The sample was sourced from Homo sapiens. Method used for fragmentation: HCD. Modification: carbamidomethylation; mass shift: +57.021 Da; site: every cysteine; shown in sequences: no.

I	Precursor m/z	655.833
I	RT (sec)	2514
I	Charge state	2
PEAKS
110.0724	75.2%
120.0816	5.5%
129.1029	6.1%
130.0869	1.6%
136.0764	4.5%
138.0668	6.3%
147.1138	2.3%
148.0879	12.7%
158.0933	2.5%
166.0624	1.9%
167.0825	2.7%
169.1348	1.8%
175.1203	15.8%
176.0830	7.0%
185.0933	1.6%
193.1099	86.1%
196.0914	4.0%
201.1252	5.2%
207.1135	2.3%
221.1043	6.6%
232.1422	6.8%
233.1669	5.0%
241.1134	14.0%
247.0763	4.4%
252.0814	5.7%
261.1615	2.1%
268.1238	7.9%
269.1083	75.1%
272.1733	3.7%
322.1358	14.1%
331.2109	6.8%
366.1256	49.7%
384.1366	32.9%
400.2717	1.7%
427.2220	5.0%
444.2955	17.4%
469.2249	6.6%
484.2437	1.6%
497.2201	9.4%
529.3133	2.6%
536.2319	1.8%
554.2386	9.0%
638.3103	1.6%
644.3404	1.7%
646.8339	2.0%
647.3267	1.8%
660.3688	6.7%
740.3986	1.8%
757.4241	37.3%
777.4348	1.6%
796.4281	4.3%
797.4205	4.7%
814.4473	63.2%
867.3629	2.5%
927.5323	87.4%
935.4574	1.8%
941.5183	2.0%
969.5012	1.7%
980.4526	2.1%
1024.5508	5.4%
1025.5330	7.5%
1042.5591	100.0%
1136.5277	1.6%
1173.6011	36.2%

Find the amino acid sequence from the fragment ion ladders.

With a charge of 2+, the precursor at m/z 655.833 amounts to 1309.651 Da as a neutral molecule.

y ladder, read from the C-terminal end, beginning with water plus a proton (19.018):
y1 175.1203: +156.1025 = R
y2 232.1422: +57.0219 = G
y3 331.2109: +99.0687 = V
y4 444.2955: +113.0846 = L/I
y6 660.3688: +216.0733 = a gap that fits D + T, or E + S (order open)
y7 757.4241: +97.0553 = P
y8 814.4473: +57.0232 = G
y9 927.5323: +113.0850 = L/I
y10 1042.5591: +115.0268 = D
y11 1173.6011: +131.0420 = M
Whole peptide (MH+) minus the last y ion: 137.06 = H

For the b series, read from the N-terminus and start from a proton (1.007):
b2 269.1083: +268.1010 = a gap that fits H + M (order open)
b3 384.1366: +115.0283 = D
b4 497.2201: +113.0835 = L/I
b5 554.2386: +57.0185 = G
b? 980.4526: +426.2140 = an unread stretch
End of the b ladder to MH+ - H2O: 312.20 = tentatively R + R

What the steps support is HMDLGP<216.0733>LVGR; they leave the rest open. I and L are not distinguished.

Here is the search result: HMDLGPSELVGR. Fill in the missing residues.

SE accounts for the 216.0733 gap (calc. 216.075).
Peptide mass: 1309.645 Da (calculated).

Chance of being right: 99%
Peaks accounted for: 175.1203 = y1 +R, 232.1422 = y2 +G, 331.2109 = y3 +V, 444.2955 = y4 +L, 660.3688 = y6 +SE, 757.4241 = y7 +P, 814.4473 = y8 +G, 927.5323 = y9 +L, 1042.5591 = y10 +D, 1173.6011 = y11 +M, 269.1083 = b2 +HM, 384.1366 = b3 +D, 497.2201 = b4 +L, 554.2386 = b5 +G, 980.4526 = b9, 158.0933 = y1-NH3, 740.3986 = y7-NH3, 797.4205 = y8-NH3, 1024.5508 = y10-H2O, 1025.5330 = y10-NH3, 366.1256 = b3-H2O, 536.2319 = b5-H2O, 241.1134 = a2, 469.2249 = a4, 646.8339 = prec-H2O++, 647.3267 = prec-NH3++, 167.0825 = int. PS-H2O, 185.0933 = int. PS, 247.0763 = int. MD, 427.2220 = int. PSEL, 110.0724 = imm H